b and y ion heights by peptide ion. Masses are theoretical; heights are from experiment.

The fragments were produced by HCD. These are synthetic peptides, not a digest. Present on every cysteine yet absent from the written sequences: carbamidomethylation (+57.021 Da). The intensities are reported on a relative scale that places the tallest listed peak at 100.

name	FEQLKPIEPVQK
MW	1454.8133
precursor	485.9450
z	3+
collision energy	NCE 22
| m/z (Th) | int | label |
| :--- | :--- | :--- |
| 147.113 | 3 | y1 |
| 236.150 | 8 | y4(2+) |
| 275.171 | 2 | y2 |
| 277.118 | 38 | b2 |
| 323.682 | 2 | b5(2+) |
| 372.208 | 1 | b6(2+) |
| 374.240 | 1 | y3 |
| 405.177 | 13 | b3 |
| 405.740 | 21 | y7(2+) |
| 428.750 | 2 | b7(2+) |
| 469.787 | 10 | y8(2+) |
| 471.293 | 26 | y4 |
| 493.271 | 7 | b8(2+) |
| 518.261 | 7 | b4 |
| 526.329 | 13 | y9(2+) |
| 541.798 | 2 | b9(2+) |
| 590.358 | 100 | y10(2+) |
| 600.335 | 7 | y5 |
| 654.880 | 43 | y11(2+) |
| 713.419 | 2 | y6 |
| 810.472 | 21 | y7 |
| 856.493 | 2 | b7 |
| 938.567 | 1 | y8 |
| 985.535 | 4 | b8 |

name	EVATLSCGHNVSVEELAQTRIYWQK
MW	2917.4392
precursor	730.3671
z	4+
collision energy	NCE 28
| m/z (Th) | int | label |
| :--- | :--- | :--- |
| 147.113 | 17 | y1 |
| 229.118 | 23 | b2 |
| 275.171 | 8 | y2 |
| 300.155 | 7 | b3 |
| 461.251 | 4 | y3 |
| 597.325 | 12 | y9(2+) |
| 624.314 | 5 | y4 |
| 653.867 | 9 | y10(2+) |
| 718.388 | 10 | y11(2+) |
| 720.039 | 7 | y18(3+) |
| 773.383 | 20 | y19(3+) |
| 782.910 | 16 | y12(2+) |
| 802.394 | 100 | y20(3+) |
| 832.444 | 14 | y13(2+) |
| 840.088 | 50 | y21(3+) |
| 873.771 | 39 | y22(3+) |
| 875.960 | 34 | y14(2+) |
| 897.450 | 87 | y23(3+) |
| 925.494 | 11 | y15(2+) |
| 982.515 | 21 | y16(2+) |
| 1051.045 | 5 | y17(2+) |
| 1079.556 | 9 | y18(2+) |
| 1122.605 | 5 | y8 |
| 1193.643 | 9 | y9 |
| 1203.087 | 8 | y20(2+) |

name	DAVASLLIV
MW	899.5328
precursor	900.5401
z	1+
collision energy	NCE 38
| m/z (Th) | int | label |
| :--- | :--- | :--- |
| 187.071 | 51 | b2 |
| 231.170 | 5 | y2 |
| 286.140 | 100 | b3 |
| 357.177 | 37 | b4 |
| 444.209 | 26 | b5 |
| 557.293 | 10 | b6 |
| 670.377 | 2 | b7 |

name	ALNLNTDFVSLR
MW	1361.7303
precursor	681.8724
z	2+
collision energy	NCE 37
| m/z (Th) | int | label |
| :--- | :--- | :--- |
| 175.119 | 30 | y1 |
| 185.128 | 56 | b2 |
| 288.203 | 7 | y2 |
| 299.171 | 62 | b3 |
| 375.235 | 30 | y3 |
| 412.255 | 4 | b4 |
| 474.303 | 17 | y4 |
| 621.372 | 80 | y5 |
| 736.399 | 32 | y6 |
| 837.446 | 54 | y7 |
| 951.489 | 100 | y8 |
| 1064.573 | 36 | y9 |
| 1075.542 | 5 | b10 |
| 1178.616 | 35 | y10 |

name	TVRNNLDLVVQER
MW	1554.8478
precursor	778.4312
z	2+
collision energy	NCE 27
| m/z (Th) | int | label |
| :--- | :--- | :--- |
| 175.119 | 31 | y1 |
| 201.123 | 4 | b2 |
| 357.224 | 4 | b3 |
| 531.289 | 4 | y4 |
| 743.441 | 100 | y6 |
| 813.421 | 99 | b7 |
| 858.468 | 14 | y7 |
| 971.552 | 5 | y8 |
| 1025.574 | 15 | b9 |
| 1085.595 | 4 | y9 |
| 1124.642 | 14 | b10 |
| 1199.638 | 6 | y10 |
| 1381.743 | 27 | b12 |

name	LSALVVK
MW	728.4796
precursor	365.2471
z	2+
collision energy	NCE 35
| m/z (Th) | int | label |
| :--- | :--- | :--- |
| 147.113 | 47 | y1 |
| 201.123 | 36 | b2 |
| 246.181 | 75 | y2 |
| 272.160 | 100 | b3 |
| 345.250 | 28 | y3 |
| 458.334 | 15 | y4 |
| 529.371 | 31 | y5 |
| 616.403 | 88 | y6 |

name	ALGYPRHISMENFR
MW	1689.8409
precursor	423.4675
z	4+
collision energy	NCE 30
| m/z (Th) | int | label |
| :--- | :--- | :--- |
| 175.119 | 17 | y1 |
| 185.128 | 13 | b2 |
| 242.150 | 2 | b3 |
| 322.187 | 12 | y2 |
| 397.201 | 5 | y9(3+) |
| 398.217 | 4 | b7(2+) |
| 429.552 | 11 | y10(3+) |
| 436.230 | 26 | y3 |
| 454.759 | 1 | b8(2+) |
| 483.907 | 2 | y11(3+) |
| 498.275 | 2 | b9(2+) |
| 502.914 | 9 | y12(3+) |
| 540.609 | 5 | y13(3+) |
| 565.273 | 28 | y4 |
| 595.298 | 5 | y9(2+) |
| 643.825 | 100 | y10(2+) |
| 696.313 | 19 | y5 |
| 753.867 | 30 | y12(2+) |
| 783.345 | 40 | y6 |
| 795.426 | 4 | b7 |
| 896.429 | 2 | y7 |
| 1033.488 | 4 | y8 |

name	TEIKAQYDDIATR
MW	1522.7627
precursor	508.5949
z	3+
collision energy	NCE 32
| m/z (Th) | int | label |
| :--- | :--- | :--- |
| 175.119 | 37 | y1 |
| 231.098 | 71 | b2 |
| 276.167 | 10 | y2 |
| 347.204 | 100 | y3 |
| 460.288 | 37 | y4 |
| 543.314 | 19 | b5 |
| 575.315 | 60 | y5 |
| 590.801 | 25 | y10(2+) |
| 647.344 | 72 | y11(2+) |
| 671.372 | 19 | b6 |
| 690.342 | 42 | y6 |
| 711.865 | 15 | y12(2+) |
| 853.405 | 19 | y7 |
| 1052.501 | 27 | y9 |
| 1064.490 | 11 | b9 |

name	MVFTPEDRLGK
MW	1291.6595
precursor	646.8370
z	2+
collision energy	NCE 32
| m/z (Th) | int | label |
| :--- | :--- | :--- |
| 147.113 | 3 | y1 |
| 231.116 | 50 | b2 |
| 317.218 | 1 | y3 |
| 359.198 | 1 | y6(2+) |
| 378.185 | 15 | b3 |
| 407.725 | 41 | y7(2+) |
| 458.248 | 10 | y8(2+) |
| 473.319 | 8 | y4 |
| 479.232 | 6 | b4 |
| 531.783 | 8 | y9(2+) |
| 573.784 | 1 | b10(2+) |
| 581.317 | 3 | y10(2+) |
| 588.346 | 10 | y5 |
| 717.389 | 5 | y6 |
| 814.442 | 100 | y7 |
| 820.355 | 1 | b7 |
| 915.489 | 28 | y8 |
| 976.456 | 1 | b8 |
| 1062.558 | 47 | y9 |
| 1089.540 | 1 | b9 |
| 1146.561 | 1 | b10 |
| 1161.626 | 4 | y10 |

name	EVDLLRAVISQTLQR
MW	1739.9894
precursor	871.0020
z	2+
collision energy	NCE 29
| m/z (Th) | int | label |
| :--- | :--- | :--- |
| 175.119 | 39 | y1 |
| 344.145 | 12 | b3 |
| 699.433 | 100 | y12(2+) |
| 726.414 | 9 | b6 |
| 732.400 | 16 | y6 |
| 806.481 | 28 | y14(2+) |
| 845.484 | 10 | y7 |
| 1009.604 | 12 | b9 |
| 1015.589 | 24 | y9 |
| 1438.826 | 8 | b13 |
| 1566.885 | 9 | b14 |